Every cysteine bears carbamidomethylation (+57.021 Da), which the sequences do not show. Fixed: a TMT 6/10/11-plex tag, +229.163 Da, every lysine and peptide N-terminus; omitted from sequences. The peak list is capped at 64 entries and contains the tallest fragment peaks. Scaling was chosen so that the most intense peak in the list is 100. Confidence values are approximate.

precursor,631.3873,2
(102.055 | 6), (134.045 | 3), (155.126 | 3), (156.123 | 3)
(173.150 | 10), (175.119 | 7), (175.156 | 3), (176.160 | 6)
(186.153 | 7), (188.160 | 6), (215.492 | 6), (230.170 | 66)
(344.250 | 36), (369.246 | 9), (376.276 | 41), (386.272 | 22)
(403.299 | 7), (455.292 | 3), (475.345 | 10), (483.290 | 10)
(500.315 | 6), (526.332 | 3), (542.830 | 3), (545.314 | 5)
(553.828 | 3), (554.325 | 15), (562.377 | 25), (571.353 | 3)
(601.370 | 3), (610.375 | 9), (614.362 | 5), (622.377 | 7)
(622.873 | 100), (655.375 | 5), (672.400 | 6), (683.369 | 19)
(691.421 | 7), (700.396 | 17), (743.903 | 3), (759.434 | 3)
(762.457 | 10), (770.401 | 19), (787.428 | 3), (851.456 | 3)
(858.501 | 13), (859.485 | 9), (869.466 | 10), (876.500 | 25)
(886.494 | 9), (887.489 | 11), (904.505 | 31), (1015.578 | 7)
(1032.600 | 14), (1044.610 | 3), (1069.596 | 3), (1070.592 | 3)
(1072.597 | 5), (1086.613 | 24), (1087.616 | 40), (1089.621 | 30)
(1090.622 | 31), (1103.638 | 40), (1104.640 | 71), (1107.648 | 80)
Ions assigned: {"y1+ +K": 376.276, "y2+ +V": 475.345, "y3+ +S": 562.377, "y4+ +E": 691.421, "y5+ +A": 762.457, "y6+ +N": 876.500, "b1+ +R": 386.272, "b2+ +N": 500.315, "b3+ +A": 571.353, "b4+ +E": 700.396, "b5+ +S": 787.428, "b6+ +V": 886.494, "b2-NH3+": 483.290, "b3-NH3+": 554.325, "b4-NH3+": 683.369, "b5-NH3+": 770.401, "b6-NH3+": 869.466, "a4+": 672.400, "a5+": 759.434, "a6+": 858.501, "prec-H2O++": 622.377, "prec-NH3++": 622.873, "imm E": 102.055, "intact tag": 230.170}
Putative IDs:
1. RNAESVK (high)
Calculated mass: 1260.7556 Da
Observed mass: 1260.760 Da
Order not fixed by the main ion series: none

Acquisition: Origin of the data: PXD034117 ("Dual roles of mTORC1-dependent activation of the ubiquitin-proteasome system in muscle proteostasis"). Sample: Mus musculus. Recorded for this sample: material: skeletal muscle. Proteolysis was carried out with trypsin. What were the spectra measured on? Q Exactive HF.